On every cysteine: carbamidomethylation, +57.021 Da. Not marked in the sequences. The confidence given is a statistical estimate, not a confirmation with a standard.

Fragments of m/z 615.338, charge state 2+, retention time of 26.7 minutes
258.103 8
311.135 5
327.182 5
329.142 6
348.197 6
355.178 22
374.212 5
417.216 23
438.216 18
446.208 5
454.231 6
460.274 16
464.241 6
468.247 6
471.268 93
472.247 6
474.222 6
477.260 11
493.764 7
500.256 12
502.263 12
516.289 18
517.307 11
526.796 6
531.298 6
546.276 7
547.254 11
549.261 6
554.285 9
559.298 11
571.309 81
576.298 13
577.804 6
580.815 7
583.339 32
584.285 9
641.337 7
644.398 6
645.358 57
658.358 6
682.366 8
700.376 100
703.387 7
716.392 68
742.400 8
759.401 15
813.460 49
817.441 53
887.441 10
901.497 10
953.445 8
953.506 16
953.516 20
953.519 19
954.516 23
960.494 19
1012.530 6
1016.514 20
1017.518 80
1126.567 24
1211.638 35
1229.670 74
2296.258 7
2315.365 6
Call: LVGM(ox)IQTPAQR, 99%
Explained intensity: 43%
Protein: Large ribosomal subunit protein uL10 (rplJ, P41107)
Organism: Brucella abortus
Observed mass: 1228.661 Da
Fragment matches: 700.376 y6; 471.268 y4; 1017.518 y9; 1229.670 prec; 813.460 y7; 583.339 prec-CH4SO 2+; 417.216 b4; 960.494 y8; 953.519 y9-CH4SO; 759.401 b7; 500.256 y9-H2O 2+; 682.366 y6-H2O; 641.337 b6-NH3; 658.358 b6; 446.208 GM(ox)IQ internal; 374.212 y3

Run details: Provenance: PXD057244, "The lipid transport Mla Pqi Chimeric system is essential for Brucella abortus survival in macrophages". Sample: Brucella abortus. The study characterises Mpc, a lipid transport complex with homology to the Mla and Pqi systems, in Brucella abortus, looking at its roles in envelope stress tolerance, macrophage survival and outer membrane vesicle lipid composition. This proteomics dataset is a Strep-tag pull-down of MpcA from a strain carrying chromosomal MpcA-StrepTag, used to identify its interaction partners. Sample details: material: cell lysate; extract: Strep-tag affinity pull-down of MpcA (MagStrep XT beads). The enzyme used for digestion was trypsin. Acquired on timsTOF Pro.